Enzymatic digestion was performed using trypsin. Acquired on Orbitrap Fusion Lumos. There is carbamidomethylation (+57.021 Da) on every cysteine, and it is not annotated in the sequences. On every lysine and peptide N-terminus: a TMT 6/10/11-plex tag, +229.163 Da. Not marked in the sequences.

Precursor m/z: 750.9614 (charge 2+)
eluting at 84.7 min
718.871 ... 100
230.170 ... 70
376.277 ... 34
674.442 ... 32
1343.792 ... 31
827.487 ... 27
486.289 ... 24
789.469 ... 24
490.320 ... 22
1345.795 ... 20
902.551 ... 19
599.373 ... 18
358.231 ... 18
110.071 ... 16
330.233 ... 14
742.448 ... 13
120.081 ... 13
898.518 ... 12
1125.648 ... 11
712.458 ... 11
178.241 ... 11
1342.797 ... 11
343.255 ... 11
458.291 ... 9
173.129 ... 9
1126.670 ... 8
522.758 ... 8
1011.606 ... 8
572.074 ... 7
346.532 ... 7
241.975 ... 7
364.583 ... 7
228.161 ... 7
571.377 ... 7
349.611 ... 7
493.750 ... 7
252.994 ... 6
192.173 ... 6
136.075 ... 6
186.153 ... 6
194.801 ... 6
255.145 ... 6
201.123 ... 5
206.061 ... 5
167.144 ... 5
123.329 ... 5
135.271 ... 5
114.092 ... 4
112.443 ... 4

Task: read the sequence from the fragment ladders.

The uncharged mass of the precursor at m/z 750.9614 (2+) is 1499.908 Da.

y ions, from the C-terminus, starting at water plus a proton (19.018):
y1 376.277: +357.259 = K(+229.16)
y2 490.320: +114.043 = N
y4 674.442: +184.122 = a gap that fits A + L/I (order open)
y5 789.469: +115.027 = D
y6 902.551: +113.082 = L/I
Delta (MH+ - last y): 598.36 = an unread stretch

b ions in order from the N-terminus, measured from a proton (1.007):
b1 358.231: +357.224 = Q with the terminal +229.16
b2 486.289: +128.058 = Q
b3 599.373: +113.084 = L/I
b4 712.458: +113.085 = L/I
b5 827.487: +115.029 = D
b6 898.518: +71.031 = A
b7 1011.606: +113.088 = L/I
b8 1125.648: +114.042 = N
Last b ion to MH+ minus water: 357.26 = K(+229.16)

The assignment is QQIIDAINK, and calculation gives its mass as 1499.908 Da. Note that the steps do not separate L from I.

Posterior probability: 99%
Assignments:
* 230.170 = tag ion
* 330.233 = a1
* 358.231 = b1
* 376.277 = y1
* 458.291 = a2
* 486.289 = b2
* 490.320 = y2
* 571.377 = a3
* 599.373 = b3
* 674.442 = y4
* 712.458 = b4
* 742.448 = parent-NH3++
* 789.469 = y5
* 827.487 = b5
* 898.518 = b6
* 902.551 = y6
* 1011.606 = b7
* 1125.648 = b8
* 1126.670 = y8-NH3